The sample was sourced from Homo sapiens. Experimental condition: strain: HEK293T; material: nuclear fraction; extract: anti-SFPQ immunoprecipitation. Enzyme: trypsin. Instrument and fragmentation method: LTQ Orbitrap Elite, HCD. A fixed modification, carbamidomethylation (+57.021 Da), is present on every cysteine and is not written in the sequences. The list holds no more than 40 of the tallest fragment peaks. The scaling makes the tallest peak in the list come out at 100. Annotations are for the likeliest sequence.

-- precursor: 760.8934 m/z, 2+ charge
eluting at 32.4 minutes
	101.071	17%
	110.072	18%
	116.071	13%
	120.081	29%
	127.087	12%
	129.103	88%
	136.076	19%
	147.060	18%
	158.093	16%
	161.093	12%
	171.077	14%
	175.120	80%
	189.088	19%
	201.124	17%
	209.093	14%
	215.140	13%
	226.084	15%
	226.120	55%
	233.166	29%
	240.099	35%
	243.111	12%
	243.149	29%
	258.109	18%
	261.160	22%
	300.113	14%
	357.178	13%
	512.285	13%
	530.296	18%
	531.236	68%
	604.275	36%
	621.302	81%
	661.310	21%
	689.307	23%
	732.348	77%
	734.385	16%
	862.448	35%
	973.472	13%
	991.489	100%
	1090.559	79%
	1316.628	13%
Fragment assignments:
175.120  y1 +R
621.302  y5
734.385  y6 +I
862.448  y7 +Q
991.489  y8 +E
1090.559  y9 +V
189.088  b2 +ST
530.296  b5 +NKV
158.093  y1-NH3
604.275  y5-NH3
973.472  y8-H2O
171.077  b2-H2O
512.285  b5-H2O
161.093  a2
240.099  internal EQ-H2O
258.109  internal EQ
357.178  internal VEQ
101.071  immonium Q
136.076  immonium Y
Proposed sequence: STNKVEQIPYGER
Confidence: secure, 99%
Next best: none close
Chemical formula: C65H105N19O23; Monoisotopic mass: 1519.7631 Da; Bonds covered: 7 of 12; Protein match: YLP motif-containing protein 1 (YLPM1, P49750); Protein positions: 1649-1661; Observed mass: 1519.772 Da; Cleavage: one end was not made by the enzyme; Residues the ladder does not order: S1-T2, N3-K4, P9-E12